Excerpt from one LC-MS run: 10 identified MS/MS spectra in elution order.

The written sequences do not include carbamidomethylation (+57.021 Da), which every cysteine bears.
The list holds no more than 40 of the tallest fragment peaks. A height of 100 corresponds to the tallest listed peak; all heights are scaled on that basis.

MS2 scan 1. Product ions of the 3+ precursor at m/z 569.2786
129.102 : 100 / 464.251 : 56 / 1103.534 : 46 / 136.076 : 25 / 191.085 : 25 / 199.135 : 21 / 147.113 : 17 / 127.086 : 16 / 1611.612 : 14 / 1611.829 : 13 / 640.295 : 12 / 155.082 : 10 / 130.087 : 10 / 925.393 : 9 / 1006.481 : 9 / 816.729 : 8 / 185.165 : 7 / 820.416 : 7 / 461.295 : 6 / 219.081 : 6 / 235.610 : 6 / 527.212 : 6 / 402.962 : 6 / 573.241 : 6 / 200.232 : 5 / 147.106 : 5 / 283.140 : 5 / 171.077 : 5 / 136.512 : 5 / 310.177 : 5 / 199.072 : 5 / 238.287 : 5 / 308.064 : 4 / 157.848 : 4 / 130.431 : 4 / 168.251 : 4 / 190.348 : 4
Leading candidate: M(ox)AQGAKPGEGGELPGYK (0.90)
Observed mass: 1704.814 Da
Annotated peaks:
147.113,y1
310.177,y2
464.251,y4
820.416,y8
1006.481,y10
1103.534,y11
219.081,b2
129.102,y1-H2O
130.087,y1-NH3
155.082,b2-CH4SO
283.140,b3-CH4SO
191.085,a2
527.212,int(PGEGGE)
136.076,immonium Y

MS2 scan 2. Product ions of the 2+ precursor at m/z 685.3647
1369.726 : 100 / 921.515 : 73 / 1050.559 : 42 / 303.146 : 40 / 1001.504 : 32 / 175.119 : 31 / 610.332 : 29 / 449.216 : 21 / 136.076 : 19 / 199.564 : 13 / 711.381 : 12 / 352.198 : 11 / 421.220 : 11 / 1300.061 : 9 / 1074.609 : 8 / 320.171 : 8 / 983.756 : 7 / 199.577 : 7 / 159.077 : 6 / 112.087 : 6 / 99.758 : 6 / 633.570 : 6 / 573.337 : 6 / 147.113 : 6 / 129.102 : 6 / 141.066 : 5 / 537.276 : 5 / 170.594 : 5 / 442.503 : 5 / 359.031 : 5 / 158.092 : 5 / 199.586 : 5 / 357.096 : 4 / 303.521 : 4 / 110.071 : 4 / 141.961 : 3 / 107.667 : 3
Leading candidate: YREPITPSGPPR (0.99)
Observed mass: 1368.715 Da
Annotated peaks:
175.119,y1
610.332,y6
711.381,y7
921.515,y9
1050.559,y10
320.171,b2
449.216,b3
1001.504,b9
158.092,y1-NH3
352.198,y3-NH3
303.146,b2-NH3
421.220,a3
1369.726,precursor
112.087,immonium R-NH3
136.076,immonium Y

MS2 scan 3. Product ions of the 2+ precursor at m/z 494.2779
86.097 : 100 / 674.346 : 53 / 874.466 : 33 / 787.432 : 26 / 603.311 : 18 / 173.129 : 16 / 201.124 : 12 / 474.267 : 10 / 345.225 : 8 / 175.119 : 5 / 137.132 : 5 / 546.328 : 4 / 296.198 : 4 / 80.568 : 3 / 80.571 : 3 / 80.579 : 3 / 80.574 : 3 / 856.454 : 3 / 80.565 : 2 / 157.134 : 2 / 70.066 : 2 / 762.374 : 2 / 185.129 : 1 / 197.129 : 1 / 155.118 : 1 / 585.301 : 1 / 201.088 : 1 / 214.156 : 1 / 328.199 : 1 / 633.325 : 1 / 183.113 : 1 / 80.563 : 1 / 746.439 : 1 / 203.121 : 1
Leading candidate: ISIAEEGIR (0.99)
Observed mass: 986.541 Da
Annotated peaks:
175.119,y1
345.225,y3
474.267,y4
603.311,y5
674.346,y6
787.432,y7
874.466,y8
201.124,b2
328.199,y3-NH3
585.301,y5-H2O
856.454,y8-H2O
183.113,b2-H2O
296.198,b3-H2O
173.129,a2
157.134,int(IA-CO)
185.129,int(IA)
201.088,int(AE)
86.097,immonium L/I

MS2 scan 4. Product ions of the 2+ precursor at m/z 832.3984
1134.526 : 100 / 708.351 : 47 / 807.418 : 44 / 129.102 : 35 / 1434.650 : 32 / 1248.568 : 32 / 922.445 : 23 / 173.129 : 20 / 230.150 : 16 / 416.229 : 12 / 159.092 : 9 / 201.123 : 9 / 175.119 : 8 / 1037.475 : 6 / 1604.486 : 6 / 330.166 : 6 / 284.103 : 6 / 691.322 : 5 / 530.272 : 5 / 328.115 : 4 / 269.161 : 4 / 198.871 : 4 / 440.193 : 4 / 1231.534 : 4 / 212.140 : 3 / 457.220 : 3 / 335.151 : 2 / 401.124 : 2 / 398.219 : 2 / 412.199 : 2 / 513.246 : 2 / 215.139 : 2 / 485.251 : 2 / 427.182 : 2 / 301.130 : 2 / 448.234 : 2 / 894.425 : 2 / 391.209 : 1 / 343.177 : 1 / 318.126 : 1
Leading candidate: TKWNPDDVPYLCR (0.99)
Observed mass: 1662.782 Da
Annotated peaks:
175.119,y1
335.151,y2
448.234,y3
708.351,y5
807.418,y6
922.445,y7
1037.475,y8
1134.526,y9
1248.568,y10
1434.650,y11
230.150,b2
416.229,b3
530.272,b4
318.126,y2-NH3
691.322,y5-NH3
1231.534,y10-NH3
212.140,b2-H2O
398.219,b3-H2O
513.246,b4-NH3
301.130,int(WN)
328.115,int(PDD)
427.182,int(PDDV)
159.092,immonium W

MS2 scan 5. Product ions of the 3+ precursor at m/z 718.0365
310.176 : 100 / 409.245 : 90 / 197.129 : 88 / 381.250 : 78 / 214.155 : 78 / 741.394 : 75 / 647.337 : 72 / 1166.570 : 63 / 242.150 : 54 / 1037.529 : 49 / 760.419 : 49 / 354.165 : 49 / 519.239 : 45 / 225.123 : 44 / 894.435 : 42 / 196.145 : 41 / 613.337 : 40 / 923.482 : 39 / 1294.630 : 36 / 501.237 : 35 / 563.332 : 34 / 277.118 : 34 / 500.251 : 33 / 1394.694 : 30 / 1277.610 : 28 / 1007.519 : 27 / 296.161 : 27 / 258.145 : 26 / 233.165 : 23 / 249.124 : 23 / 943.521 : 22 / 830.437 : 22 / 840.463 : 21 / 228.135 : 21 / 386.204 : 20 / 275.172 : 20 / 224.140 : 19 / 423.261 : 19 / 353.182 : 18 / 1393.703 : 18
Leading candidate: QIEFIQVQENYIKDEQK (0.99)
Observed mass: 2151.088 Da
Annotated peaks:
275.172,y2
519.239,y4
647.337,y5
760.419,y6
923.482,y7
1037.529,y8
1166.570,y9
1294.630,y10
1393.703,y11
242.150,b2
258.145,y2-NH3
386.204,y3-H2O
1277.610,y10-NH3
224.140,b2-H2O
225.123,b2-NH3
353.182,b3-H2O
354.165,b3-NH3
500.251,b4-H2O
501.237,b4-NH3
613.337,b5-H2O
741.394,b6-H2O
840.463,b7-H2O
214.155,a2
228.135,int(QV)
249.124,int(EF-CO)
277.118,int(EF)

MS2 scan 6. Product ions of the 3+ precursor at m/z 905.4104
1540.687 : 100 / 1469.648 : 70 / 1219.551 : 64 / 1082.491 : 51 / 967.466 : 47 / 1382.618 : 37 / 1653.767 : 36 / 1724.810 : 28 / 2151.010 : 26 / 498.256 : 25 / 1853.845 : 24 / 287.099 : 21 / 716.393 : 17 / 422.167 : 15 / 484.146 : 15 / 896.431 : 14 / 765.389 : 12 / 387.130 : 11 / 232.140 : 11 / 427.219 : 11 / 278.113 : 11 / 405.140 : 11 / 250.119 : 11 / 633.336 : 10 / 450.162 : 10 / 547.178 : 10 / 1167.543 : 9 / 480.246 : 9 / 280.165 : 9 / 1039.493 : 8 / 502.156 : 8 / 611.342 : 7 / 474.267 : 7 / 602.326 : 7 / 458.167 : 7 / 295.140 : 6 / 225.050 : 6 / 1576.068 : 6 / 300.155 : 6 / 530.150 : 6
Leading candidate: GDNYNPTVEAIASYHDAMYQLEGR (0.99)
Observed mass: 2713.209 Da
Annotated peaks:
232.140,y2
474.267,y4
602.326,y5
765.389,y6
896.431,y7
967.466,y8
1082.491,y9
1219.551,y10
1382.618,y11
1469.648,y12
1540.687,y13
1653.767,y14
1724.810,y15
1853.845,y16
2151.010,y19
287.099,b3
450.162,b4
547.178,b5-NH3
422.167,a4
250.119,int(NY-CO)
278.113,int(NY)
300.155,int(VEA)
427.219,int(PTVE)
498.256,int(PTVEA)
611.342,int(PTVEAI)

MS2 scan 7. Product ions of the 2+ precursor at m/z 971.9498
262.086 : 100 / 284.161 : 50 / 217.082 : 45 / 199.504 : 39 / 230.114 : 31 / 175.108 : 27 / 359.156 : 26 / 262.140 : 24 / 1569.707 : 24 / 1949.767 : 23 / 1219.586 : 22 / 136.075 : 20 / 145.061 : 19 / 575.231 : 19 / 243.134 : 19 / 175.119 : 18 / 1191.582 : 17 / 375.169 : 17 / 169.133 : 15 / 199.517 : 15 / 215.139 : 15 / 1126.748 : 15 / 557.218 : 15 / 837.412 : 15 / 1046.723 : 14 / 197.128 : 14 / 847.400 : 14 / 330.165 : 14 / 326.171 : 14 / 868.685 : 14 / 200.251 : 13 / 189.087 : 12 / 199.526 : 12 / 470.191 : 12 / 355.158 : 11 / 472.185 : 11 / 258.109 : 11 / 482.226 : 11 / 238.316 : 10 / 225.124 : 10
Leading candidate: TCIFETLSETQELESGV (0.90)
Observed mass: 1941.885 Da
Annotated peaks:
175.108,y2
262.140,y3
1191.582,y11
262.086,b2
375.169,b3
847.400,b7-H2O
330.165,int(LSE)
359.156,int(ETQ)

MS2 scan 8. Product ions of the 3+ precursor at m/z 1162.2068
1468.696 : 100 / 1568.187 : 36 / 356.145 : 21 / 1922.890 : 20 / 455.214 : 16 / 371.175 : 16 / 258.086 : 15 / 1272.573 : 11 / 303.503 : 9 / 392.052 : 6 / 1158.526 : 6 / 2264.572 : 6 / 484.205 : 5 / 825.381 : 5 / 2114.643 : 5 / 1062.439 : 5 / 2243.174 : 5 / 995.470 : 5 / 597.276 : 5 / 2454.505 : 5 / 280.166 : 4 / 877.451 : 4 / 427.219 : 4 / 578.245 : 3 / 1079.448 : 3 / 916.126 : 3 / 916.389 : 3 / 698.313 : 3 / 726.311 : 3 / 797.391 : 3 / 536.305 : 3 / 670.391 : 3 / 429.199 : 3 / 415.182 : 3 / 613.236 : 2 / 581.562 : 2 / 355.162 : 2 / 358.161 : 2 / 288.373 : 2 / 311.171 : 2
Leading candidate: SVADEIGEDYIPCLPEEVPVNYSENEEFLK (0.90)
Observed mass: 3483.599 Da
Annotated peaks:
536.305,y4
995.470,y8
1158.526,y9
1272.573,y10
1468.696,y12
1922.890,y16
916.389,b9
1079.448,b10
355.162,b4-H2O
484.205,b5-H2O
597.276,b6-H2O
311.171,int(PVN)
356.145,int(PEE)
358.161,int(DEI)
371.175,int(IPC)
415.182,int(VADE)
429.199,int(ADEI)
455.214,int(PEEV)
726.311,int(PCLPEE)

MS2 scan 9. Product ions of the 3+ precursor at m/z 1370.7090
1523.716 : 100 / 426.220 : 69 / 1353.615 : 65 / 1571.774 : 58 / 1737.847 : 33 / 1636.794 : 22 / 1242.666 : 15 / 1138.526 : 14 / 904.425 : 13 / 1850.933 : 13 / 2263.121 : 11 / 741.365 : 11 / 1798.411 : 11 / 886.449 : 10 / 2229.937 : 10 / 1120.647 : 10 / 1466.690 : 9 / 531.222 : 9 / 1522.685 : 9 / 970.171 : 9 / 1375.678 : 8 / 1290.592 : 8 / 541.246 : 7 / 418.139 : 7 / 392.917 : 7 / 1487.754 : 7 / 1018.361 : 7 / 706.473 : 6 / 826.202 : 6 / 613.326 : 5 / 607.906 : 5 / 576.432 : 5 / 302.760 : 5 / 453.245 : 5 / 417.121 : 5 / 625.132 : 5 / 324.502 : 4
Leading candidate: (ac)-M(ox)NNLKNIANFGVIGGGFIGAAAALTLGLSQSFYTVDGGHR (0.90)
Observed mass: 4109.105 Da
Annotated peaks:
426.220,y4
541.246,y5
741.365,y7
904.425,y8
1138.526,y10
1353.615,y12
1466.690,y13
1523.716,y14
1636.794,y15
1737.847,y16
1850.933,y17
418.139,b3
531.222,b4
886.449,b7
1487.754,b13

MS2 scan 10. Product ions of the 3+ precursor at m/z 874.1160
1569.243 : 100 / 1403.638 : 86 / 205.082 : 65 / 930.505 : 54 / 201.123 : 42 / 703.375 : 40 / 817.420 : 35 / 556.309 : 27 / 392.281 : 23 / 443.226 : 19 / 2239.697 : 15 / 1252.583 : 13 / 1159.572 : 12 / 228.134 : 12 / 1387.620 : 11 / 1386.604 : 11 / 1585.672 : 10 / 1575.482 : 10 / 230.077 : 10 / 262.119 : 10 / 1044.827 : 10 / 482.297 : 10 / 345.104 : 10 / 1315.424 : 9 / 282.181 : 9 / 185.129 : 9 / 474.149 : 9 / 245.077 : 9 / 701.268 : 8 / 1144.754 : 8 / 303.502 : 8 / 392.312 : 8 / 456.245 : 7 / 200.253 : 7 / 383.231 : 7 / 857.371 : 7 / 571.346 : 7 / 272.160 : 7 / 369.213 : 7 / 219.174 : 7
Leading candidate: KQADLFNLNDDEISSLLSVISLAD (0.90)
Observed mass: 2619.326 Da
Annotated peaks:
205.082,y2
443.226,b4
556.309,b5
703.375,b6
817.420,b7
930.505,b8
1159.572,b10
1403.638,b12
1386.604,b12-NH3
185.129,int(LA)
201.123,int(IS)
228.134,int(NL)
230.077,int(ND)
245.077,int(DE)
262.119,int(FN)
272.160,int(SLA)
345.104,int(NDD)
474.149,int(NDDE)

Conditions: Sampled organism(s): Schistosoma mansoni. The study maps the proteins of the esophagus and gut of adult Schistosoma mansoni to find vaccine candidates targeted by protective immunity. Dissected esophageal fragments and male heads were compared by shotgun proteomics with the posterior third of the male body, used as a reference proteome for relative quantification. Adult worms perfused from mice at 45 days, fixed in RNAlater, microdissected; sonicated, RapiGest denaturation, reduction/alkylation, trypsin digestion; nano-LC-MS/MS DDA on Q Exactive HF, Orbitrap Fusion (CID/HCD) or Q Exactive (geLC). Recorded for this sample: material: esophageal fragment; time: adult, 45 days after mouse infection. The enzyme used for digestion was trypsin.